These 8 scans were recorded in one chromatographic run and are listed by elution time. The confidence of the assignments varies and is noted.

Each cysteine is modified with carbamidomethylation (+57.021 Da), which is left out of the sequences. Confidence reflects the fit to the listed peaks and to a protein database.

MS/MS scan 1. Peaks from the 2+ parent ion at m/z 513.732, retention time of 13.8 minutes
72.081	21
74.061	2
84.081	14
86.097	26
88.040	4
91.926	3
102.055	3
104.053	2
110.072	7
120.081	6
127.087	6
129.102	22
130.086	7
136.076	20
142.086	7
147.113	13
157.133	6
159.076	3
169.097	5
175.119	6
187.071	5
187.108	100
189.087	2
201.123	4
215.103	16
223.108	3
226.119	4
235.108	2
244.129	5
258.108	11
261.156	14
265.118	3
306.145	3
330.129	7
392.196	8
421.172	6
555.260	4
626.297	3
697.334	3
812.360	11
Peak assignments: y1 +K at 147.11, y2 +N at 261.16, y3 +M at 392.20, y4 +Y at 555.26, y5 +A at 626.30, y6 +A at 697.33, y7 +D at 812.36, b2 +DV at 215.10, b3 +D at 330.13, y1-H2O at 129.10, y1-NH3 at 130.09, y2-NH3 at 244.13, a1 at 88.04, a2 at 187.11, int DA-CO at 159.08, int DA at 187.07, int AY at 235.11, int DAA at 258.11, int AAY at 306.15, int DAAY at 421.17, Imm-V at 72.08, Imm-K-NH3 at 84.08, Imm-M at 104.05, Imm-Y at 136.08
Likeliest peptide: DVDAAYMNK
Match probability: 98%

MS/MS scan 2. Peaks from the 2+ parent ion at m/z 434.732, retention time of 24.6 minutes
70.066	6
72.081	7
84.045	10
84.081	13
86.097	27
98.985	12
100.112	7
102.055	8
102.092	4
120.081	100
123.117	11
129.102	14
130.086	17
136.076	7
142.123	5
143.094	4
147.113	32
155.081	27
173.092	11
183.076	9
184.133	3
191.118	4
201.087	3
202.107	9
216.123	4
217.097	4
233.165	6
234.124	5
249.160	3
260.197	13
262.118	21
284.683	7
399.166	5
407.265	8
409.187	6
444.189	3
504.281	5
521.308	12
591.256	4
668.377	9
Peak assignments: y1 +K at 147.11, y2 +I at 260.20, y3 +F at 407.27, y4 +N at 521.31, y5 +F at 668.38, b2 +EA at 201.09, y1-H2O at 129.10, y1-NH3 at 130.09, y4-NH3 at 504.28, b2-H2O at 183.08, b4-H2O at 444.19, b5-H2O at 591.26, a1 at 102.06, a2 at 173.09, int FN-CO at 234.12, int FN at 262.12, int FNF at 409.19, Imm-E-H2O at 84.05, Imm-K-NH3 at 84.08, Imm-L/I at 86.10, Imm-F at 120.08
Likeliest peptide: EAFNFIK
Match probability: 95%

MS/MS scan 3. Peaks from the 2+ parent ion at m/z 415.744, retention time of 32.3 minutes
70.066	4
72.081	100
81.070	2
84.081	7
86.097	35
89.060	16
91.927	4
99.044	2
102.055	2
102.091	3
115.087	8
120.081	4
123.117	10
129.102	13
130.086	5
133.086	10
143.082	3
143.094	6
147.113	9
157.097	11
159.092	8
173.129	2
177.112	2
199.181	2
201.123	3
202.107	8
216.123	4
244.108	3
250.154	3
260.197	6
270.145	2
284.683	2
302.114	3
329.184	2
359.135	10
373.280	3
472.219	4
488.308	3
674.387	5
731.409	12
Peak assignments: y1 +K at 147.11, y2 +L at 260.20, y3 +L at 373.28, y4 +D at 488.31, y5 +W at 674.39, y6 +G at 731.41, b2 +VG at 157.10, y1-NH3 at 130.09, y5-NH3++ at 329.18, a2 at 129.10, int GW at 244.11, int WD at 302.11, int GWD at 359.14, int GWDL at 472.22, Imm-V at 72.08, Imm-K-NH3 at 84.08, Imm-L/I at 86.10, Imm-W at 159.09
Likeliest peptide: VGWDLLK
Match probability: 95%

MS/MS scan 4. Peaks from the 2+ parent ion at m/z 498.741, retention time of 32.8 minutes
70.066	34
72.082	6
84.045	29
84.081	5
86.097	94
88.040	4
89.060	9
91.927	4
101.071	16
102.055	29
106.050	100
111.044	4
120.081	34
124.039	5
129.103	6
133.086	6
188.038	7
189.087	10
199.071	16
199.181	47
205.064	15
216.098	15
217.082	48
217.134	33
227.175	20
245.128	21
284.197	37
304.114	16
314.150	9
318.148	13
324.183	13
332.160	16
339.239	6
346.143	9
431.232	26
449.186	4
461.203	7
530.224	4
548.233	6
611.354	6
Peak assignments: none made
Likeliest peptide: not identified

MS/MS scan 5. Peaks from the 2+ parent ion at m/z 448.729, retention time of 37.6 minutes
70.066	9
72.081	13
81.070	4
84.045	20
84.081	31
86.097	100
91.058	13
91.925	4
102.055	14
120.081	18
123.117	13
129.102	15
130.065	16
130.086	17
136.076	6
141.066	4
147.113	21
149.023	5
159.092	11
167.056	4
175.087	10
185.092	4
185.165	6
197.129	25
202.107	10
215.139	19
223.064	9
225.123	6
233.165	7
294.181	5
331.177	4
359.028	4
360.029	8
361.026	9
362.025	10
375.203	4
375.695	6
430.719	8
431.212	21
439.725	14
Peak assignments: none made
Likeliest peptide: no confident match

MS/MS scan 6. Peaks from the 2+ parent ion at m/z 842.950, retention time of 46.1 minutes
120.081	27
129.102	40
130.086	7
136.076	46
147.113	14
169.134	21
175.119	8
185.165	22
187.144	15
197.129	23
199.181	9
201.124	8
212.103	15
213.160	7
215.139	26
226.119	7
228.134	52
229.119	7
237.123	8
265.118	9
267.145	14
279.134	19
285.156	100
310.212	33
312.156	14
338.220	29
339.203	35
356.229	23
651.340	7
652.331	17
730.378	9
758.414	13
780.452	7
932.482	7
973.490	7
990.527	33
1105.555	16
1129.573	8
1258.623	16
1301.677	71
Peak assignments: y1 +K at 147.11, y5 at 652.33, y8 +PLQ at 990.53, y9 +D at 1105.56, y11 +PV at 1301.68, y11++ at 651.34, b2 +LN at 228.13, b3 +G at 285.16, y1-H2O at 129.10, y1-NH3 at 130.09, y8-NH3 at 973.49, b3-H2O at 267.15, int VP-CO at 169.13, int VP at 197.13, int LD-CO at 201.12, int LD at 229.12, int PVD at 312.16, int PLQ at 339.20, int PLQYLD at 730.38, Imm-Y at 136.08
Likeliest peptide: LNGVPVDPLQYLDNK
Match probability: 95%

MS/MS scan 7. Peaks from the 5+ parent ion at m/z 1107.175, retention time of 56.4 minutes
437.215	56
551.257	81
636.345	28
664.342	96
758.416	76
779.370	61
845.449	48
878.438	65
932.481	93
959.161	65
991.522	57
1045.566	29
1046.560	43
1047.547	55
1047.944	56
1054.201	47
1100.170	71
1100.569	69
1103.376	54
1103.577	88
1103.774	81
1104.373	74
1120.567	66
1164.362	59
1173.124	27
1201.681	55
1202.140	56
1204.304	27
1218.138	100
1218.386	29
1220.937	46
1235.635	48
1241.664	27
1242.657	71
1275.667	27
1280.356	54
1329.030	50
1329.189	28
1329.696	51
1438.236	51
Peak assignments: none made
Likeliest peptide: no reliable match

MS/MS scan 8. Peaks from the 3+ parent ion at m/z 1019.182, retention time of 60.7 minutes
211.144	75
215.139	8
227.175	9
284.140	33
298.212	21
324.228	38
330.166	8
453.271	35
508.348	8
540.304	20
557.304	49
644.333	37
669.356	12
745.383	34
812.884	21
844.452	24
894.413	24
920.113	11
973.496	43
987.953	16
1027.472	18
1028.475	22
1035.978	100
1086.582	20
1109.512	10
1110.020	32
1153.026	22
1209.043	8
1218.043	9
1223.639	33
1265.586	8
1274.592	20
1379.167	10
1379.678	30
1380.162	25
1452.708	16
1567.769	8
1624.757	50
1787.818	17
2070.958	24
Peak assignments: none made
Likeliest peptide: no reliable match

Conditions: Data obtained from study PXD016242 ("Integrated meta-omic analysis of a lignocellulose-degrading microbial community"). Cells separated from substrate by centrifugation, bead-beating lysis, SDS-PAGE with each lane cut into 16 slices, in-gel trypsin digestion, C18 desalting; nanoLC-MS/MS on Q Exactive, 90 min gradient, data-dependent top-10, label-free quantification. Sample conditions: organism: SEM1b microbial consortium (Ruminiclostridium thermocellum, Coprothermobacter proteolyticus, Methanothermobacter thermautotrophicus and others); material: cells from culture; medium: spruce cellulose medium; time: 13 h. Digestion enzyme: trypsin. Mass spectrometer: Q Exactive. Fragmentation method: HCD.